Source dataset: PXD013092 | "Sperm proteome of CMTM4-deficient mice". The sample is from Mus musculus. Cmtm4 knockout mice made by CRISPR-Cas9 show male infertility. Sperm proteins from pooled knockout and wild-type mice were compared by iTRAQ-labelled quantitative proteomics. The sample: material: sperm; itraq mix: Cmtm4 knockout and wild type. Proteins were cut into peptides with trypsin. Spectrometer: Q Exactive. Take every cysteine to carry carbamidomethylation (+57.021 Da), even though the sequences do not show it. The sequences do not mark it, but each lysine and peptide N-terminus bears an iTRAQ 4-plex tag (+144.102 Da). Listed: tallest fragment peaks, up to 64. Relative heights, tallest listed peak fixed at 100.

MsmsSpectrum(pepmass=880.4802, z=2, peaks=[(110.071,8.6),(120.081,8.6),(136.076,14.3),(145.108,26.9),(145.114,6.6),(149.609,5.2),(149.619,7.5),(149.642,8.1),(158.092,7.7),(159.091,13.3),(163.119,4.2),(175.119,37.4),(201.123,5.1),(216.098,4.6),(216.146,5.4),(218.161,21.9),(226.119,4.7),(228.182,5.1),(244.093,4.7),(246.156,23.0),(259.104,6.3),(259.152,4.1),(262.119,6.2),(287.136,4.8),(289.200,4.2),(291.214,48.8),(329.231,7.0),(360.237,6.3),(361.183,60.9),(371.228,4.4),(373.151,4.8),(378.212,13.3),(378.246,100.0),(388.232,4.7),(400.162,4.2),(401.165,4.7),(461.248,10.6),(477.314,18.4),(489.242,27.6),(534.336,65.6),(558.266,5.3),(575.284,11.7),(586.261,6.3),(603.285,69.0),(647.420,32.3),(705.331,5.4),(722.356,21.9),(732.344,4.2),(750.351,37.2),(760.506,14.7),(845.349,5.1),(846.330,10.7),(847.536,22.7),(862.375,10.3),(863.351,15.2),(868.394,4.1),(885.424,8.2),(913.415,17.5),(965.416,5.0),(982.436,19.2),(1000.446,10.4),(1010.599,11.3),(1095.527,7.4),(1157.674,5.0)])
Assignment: TDQNFYSLLGVSK, probability 99%
Mods: only the fixed ones
Calculated mass: 1758.9396 Da
Cleavages seen: 12 of 12
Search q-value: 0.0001
Protein match: DnaJ homolog subfamily C member 10 (Dnajc10, Q9DC23)
Species: Mus musculus
Precursor neutral mass: 1758.946 Da
Cleavage: one end was not made by the enzyme
Order taken from the database: none
Interpreted peaks: 378.246 y2, 603.285 b4, 534.336 y4, 361.183 b2, 291.214 y1, 750.351 b5, 647.420 y5, 489.242 b3, 145.108 tag ion, 246.156 b1, 847.536 y7, 722.356 a5, 218.161 a1, 982.436 b7-H2O, 477.314 y3, 913.415 b6, 760.506 y6, 136.076 immonium Y, 1010.599 y8, 461.248 a3, 1000.446 b7, 120.081 immonium F, 885.424 a6, 1095.527 b8-H2O, 586.261 b4-NH3, 360.237 y2-H2O, 262.119 internal NF, 201.123 internal SL, 1157.674 y9, 244.093 internal DQ, 216.098 internal DQ-CO, 371.228 internal SLLG, 732.344 b5-H2O